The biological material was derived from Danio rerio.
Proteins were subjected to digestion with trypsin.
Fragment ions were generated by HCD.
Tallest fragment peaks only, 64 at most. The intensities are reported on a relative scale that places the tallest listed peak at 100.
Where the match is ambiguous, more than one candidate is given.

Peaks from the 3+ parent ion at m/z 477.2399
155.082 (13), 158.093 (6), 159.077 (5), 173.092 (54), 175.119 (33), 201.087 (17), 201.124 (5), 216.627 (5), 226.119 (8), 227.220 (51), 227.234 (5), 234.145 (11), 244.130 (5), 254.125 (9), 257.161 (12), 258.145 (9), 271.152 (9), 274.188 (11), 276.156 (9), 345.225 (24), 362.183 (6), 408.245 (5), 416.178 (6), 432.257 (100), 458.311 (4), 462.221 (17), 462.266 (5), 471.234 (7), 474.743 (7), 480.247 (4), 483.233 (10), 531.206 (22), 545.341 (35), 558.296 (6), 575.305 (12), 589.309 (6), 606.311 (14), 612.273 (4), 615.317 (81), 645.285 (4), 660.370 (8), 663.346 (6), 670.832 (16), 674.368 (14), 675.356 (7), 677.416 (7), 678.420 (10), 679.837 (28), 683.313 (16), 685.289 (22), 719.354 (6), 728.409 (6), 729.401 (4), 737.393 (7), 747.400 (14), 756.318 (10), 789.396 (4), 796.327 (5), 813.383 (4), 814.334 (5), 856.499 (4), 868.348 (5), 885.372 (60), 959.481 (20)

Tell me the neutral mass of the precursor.
Applying (m/z − 1.00728) × 3 yields 1428.698 Da.

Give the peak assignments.
175.119,y1 +R
274.188,y2 +V
345.225,y3 +A
432.257,y4 +S
545.341,y5 +L
660.370,y6 +D
747.400,y7 +S
959.481,y9 +PD
480.247,y9++
558.296,y10++ +R
615.317,y11++ +N
679.837,y12++ +E
201.087,b2 +AE
471.234,b4 +NR
683.313,b6 +PD
885.372,b8 +SD
158.093,y1-NH3
257.161,y2-NH3
606.311,y11-H2O++
670.832,y12-H2O++
868.348,b8-NH3
173.092,a2
159.077,internal-SA
201.124,internal-LS
258.145,internal-SAV
271.152,internal-NR
483.233,internal-NRPD

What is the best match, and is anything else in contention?
AENRPDSDLSAVR (99%)